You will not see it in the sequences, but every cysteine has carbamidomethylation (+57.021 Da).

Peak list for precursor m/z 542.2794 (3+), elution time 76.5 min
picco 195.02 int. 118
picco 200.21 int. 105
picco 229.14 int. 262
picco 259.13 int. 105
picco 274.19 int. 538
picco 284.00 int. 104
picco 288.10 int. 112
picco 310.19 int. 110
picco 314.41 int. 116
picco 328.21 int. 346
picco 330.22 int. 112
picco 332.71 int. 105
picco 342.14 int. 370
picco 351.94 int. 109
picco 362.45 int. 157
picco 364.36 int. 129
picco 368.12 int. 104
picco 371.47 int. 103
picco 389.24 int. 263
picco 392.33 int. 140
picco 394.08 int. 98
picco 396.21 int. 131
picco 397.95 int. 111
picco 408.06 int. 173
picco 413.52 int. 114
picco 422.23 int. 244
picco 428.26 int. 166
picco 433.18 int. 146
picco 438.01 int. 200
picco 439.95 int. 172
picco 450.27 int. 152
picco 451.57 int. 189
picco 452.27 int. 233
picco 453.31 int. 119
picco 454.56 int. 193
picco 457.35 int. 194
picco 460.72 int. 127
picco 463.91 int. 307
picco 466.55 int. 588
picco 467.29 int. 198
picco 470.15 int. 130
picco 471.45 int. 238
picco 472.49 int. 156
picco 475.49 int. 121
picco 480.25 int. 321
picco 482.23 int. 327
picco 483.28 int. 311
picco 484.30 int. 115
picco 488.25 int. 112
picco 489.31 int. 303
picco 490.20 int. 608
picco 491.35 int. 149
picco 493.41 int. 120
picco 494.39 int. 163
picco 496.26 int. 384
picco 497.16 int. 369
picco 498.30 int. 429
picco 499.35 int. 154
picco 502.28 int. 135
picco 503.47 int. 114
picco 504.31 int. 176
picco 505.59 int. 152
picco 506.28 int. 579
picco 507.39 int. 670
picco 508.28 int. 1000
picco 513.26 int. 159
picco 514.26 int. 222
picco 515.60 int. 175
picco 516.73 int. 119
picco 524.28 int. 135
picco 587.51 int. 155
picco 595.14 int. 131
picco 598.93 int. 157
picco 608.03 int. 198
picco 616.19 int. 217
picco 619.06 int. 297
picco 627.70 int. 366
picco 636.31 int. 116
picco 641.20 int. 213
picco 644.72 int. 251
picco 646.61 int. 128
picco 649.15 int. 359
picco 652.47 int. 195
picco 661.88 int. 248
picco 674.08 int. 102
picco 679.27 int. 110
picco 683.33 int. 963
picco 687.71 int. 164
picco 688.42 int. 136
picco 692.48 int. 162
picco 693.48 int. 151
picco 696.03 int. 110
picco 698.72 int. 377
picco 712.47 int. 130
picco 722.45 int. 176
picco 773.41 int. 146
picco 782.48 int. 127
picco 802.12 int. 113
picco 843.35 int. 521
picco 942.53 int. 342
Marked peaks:
y2 +VR: 274.19
y3 +D: 389.24
y5 +FF: 683.33
y6 +V: 782.48
y11²⁺: 649.15
y12²⁺ +V: 698.72
b2 +DL: 229.14
b3 +V: 328.21
b8: 843.35
b8²⁺: 422.23
b9 +V: 942.53
b11²⁺ +FF: 619.06
b3-H2O: 310.19
Leading candidate: DLVSEALDVFFDVR - near certain
Modified residues: none
Elemental formula: C74H113N17O24
Cleavages seen: 6 of 13

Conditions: Digestion was done with trypsin. Expect fragment mass errors of up to 0.5 m/z.